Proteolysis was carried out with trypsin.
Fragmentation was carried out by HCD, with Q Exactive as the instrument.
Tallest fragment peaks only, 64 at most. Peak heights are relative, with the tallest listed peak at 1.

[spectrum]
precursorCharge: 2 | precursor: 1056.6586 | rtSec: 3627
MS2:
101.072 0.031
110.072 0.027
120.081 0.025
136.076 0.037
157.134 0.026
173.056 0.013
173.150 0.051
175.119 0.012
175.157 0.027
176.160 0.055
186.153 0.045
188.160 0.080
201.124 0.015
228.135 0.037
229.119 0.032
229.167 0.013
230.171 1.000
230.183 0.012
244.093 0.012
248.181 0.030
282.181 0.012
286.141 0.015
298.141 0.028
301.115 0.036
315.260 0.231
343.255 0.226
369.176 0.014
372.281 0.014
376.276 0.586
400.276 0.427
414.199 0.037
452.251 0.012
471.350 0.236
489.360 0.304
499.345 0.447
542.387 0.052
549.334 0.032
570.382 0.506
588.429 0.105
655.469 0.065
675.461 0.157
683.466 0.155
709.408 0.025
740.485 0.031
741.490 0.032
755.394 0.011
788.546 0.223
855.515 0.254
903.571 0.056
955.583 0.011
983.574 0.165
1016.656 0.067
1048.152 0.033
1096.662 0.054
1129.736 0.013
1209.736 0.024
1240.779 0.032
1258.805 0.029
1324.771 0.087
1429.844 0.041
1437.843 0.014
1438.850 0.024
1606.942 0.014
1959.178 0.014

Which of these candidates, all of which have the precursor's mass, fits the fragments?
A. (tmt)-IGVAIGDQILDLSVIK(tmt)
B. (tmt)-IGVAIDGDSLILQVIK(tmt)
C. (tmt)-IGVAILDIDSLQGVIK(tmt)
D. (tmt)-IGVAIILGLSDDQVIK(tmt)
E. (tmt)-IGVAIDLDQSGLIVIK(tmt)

(tmt)-IGVAIGDQILDLSVIK(tmt), listed as A. b and y ions matched to peaks: 21 for A, 10 for B, 9 for C, 9 for D and 9 for E.

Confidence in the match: 0.99
Assignments:
imm. Q 101.07
int(GD) 173.06
int(LS) 201.12
int(GVA) 228.14
int(LD) 229.12
tag ion 230.17
int(DQ) 244.09
int(IGD) 286.14
int(GDQ) 301.12
a1 315.26
b1 343.26
a2 372.28
y1 376.28
b2 400.28
int(IGDQ) 414.20
a3 471.35
y2 489.36
b3 499.35
a4 542.39
b4 570.38
y3 588.43
a5 655.47
y4 675.46
b5 683.47
b6 740.49
y5 788.55
b7 855.52
y6 903.57
a8 955.58
b8 983.57
y7 1016.66
parent-NH3^2 1048.15
b9 1096.66
y8 1129.74
b10 1209.74
y9-NH3 1240.78
b11 1324.77
y11 1429.84
b12 1437.84
b12 isotope 1438.85